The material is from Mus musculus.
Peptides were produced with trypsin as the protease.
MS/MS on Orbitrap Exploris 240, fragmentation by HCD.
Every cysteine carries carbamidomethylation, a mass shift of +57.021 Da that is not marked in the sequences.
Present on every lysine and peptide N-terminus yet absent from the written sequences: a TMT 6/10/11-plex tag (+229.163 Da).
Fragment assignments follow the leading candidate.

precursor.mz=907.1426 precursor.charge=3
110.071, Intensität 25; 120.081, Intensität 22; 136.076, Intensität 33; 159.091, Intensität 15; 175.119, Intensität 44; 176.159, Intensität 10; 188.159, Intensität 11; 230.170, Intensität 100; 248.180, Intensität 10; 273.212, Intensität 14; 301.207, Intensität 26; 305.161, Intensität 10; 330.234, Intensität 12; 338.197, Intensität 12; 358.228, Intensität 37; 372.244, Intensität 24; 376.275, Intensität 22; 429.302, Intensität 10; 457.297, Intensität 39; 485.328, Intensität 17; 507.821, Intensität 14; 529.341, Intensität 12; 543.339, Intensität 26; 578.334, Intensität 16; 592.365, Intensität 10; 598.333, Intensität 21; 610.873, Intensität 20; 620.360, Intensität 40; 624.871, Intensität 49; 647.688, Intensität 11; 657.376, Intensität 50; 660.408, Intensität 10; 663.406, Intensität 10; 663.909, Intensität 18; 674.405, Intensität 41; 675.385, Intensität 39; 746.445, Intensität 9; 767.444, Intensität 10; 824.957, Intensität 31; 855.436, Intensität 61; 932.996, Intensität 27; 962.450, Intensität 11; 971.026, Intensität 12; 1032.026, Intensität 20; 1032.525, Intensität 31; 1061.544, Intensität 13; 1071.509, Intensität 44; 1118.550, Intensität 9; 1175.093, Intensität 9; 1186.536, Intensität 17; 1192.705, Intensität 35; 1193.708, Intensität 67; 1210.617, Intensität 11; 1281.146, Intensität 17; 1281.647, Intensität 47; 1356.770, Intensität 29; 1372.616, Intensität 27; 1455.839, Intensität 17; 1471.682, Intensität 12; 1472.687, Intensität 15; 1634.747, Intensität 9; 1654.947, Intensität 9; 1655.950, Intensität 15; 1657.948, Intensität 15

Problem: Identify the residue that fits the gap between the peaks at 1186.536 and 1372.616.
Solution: Here the gap is 186.080, a match for tryptophan (W) with its residue mass of 186.079.

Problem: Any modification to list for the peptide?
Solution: No, nothing to report.

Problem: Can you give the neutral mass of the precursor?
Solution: A neutral mass of 2718.406 Da follows from (m/z − 1.00728) × 3.

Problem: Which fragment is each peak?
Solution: y1 at 175.119, y4 at 598.333, y6 at 855.436, y8 at 1071.509, y9 at 1186.536, y10 at 1372.616, y11 at 1471.682, y12 at 1634.747, y14^2 at 1032.026, b1 at 301.207, b2 at 372.244, b3 at 485.328, b5 at 657.376, b6^2 at 507.821, b7^2 at 543.339, b8^2 at 624.871, b9^2 at 674.405, b10^2 at 767.444, b11^2 at 824.957, b13^2 at 932.996, b15^2 at 1061.544, y2-17 at 305.161, a1 at 273.212, KA internal at 429.302, KAY internal at 592.365, immonium F at 120.081, immonium Y at 136.076, immonium W at 159.091, cleaved tag at 230.170, y14^2 M+1 at 1032.525, y11 M+1 at 1472.687

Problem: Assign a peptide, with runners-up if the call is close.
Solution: AALGDKAYVWDTDQEYLFR
Confidence: confident

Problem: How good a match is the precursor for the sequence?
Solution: Error 0.0 ppm vs. calculated m/z 907.1426.

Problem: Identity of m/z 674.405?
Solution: Peak at m/z 674.405, assigned b9^2: the first 9 residues (AALGDKAYV), charge 2+.